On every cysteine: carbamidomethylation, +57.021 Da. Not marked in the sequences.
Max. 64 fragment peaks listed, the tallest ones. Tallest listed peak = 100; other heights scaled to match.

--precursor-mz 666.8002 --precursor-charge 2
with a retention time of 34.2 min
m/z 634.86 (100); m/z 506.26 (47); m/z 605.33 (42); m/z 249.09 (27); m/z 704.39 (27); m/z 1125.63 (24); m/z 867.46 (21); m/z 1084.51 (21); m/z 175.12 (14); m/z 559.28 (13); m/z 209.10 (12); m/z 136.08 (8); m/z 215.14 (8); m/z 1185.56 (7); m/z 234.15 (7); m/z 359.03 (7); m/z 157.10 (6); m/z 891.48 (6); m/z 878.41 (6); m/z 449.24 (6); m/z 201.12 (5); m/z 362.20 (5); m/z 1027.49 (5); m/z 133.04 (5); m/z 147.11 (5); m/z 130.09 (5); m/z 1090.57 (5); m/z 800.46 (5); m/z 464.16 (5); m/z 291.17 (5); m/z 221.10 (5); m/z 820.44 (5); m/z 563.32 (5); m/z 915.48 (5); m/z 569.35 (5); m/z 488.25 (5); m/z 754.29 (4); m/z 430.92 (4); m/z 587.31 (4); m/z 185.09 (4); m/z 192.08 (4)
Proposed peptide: M(ox)TGCYVVGSAGSK - high
Precursor error: +0.7 ppm; Explained intensity: 53%; Protein: NADP-dependent oxidoreductase P1 (KK1_037410, A0A151RFT6); Protein's organism: Cajanus cajan; Observed mass: 1331.586 Da; Order not fixed by the main ion series: none
Peaks accounted for: y6 at 506.26 | y7 at 605.33 | b2 at 249.09 | y8 at 704.39 | y9 at 867.46 | y11 at 1084.51 | imm(Y) at 136.08 | y12 at 1185.56 | y2 at 234.15 | internal VG at 157.10 | y5 at 449.24 | y4 at 362.20 | y10 at 1027.49 | imm(C(cam)) at 133.04 | y1 at 147.11 | y1-NH3 at 130.09 | y3 at 291.17 | a2 at 221.10 | y6-H2O at 488.25 | y7-H2O at 587.31 | b2-CH4SO at 185.09

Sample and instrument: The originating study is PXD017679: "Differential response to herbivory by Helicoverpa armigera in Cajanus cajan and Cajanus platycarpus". In terms of species, the sample is from Cajanus cajan. Leaf protein extraction, FASP digestion with trypsin, C18 stage-tip cleanup, LC-MS/MS on Q Exactive HF. Sample conditions: material: leaf. Digested with trypsin. Instrument of acquisition: Q Exactive HF.